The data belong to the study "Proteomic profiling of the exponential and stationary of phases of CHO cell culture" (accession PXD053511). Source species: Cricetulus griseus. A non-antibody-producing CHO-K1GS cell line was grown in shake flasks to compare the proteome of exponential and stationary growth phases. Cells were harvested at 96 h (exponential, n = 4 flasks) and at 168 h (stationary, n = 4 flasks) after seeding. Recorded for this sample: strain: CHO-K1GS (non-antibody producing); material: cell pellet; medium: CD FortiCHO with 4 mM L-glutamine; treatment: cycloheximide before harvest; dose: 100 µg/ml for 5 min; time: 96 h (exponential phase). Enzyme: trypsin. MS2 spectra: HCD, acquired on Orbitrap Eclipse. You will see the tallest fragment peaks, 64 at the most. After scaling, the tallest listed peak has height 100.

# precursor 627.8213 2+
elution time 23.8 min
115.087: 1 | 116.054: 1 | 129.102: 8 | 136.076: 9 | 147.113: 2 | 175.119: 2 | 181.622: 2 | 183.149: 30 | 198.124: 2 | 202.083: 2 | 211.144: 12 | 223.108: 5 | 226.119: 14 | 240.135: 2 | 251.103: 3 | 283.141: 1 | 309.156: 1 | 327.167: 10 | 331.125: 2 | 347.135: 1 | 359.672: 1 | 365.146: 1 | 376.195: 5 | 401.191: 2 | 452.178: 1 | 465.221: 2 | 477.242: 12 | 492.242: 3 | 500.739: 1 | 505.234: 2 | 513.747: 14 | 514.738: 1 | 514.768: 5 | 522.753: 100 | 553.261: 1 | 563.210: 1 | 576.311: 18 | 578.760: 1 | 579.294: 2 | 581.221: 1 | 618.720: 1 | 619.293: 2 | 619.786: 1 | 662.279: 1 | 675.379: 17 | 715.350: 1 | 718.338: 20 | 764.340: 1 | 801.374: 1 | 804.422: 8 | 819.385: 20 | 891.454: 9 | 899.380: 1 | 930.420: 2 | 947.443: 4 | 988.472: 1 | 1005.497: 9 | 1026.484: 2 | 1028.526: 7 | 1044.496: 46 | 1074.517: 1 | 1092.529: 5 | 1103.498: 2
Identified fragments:
- y1-H2O+, 129.102
- y1+, 147.113
- a2+, 183.149
- int. PQ-CO, 198.124
- b2+, 211.144
- int. PQ, 226.119
- int. PQT-H2O, 309.156
- int. PQT, 327.167
- y7++, 359.672
- y8-H2O++, 401.191
- y9-H2O++, 465.221
- y5+, 492.242
- y10-H2O++, 513.747
- y10++, 522.753
- int. PQTPE, 553.261
- y11++, 579.294
- y7+, 718.338
- y8-H2O+, 801.374
- y8+, 819.385
- y9-NH3+, 930.420
- y9+, 947.443
- y10-H2O+, 1026.484
- y10+, 1044.496
Matches:
* PIPQTPESSGNK, 0.99
Modified residues: none
Calculated mass: 1253.6252 Da
Cleavages seen: 7 of 11
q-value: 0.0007
Precursor neutral mass: 1253.628 Da
Order not shown by the fragments: P6-E7, S8-N11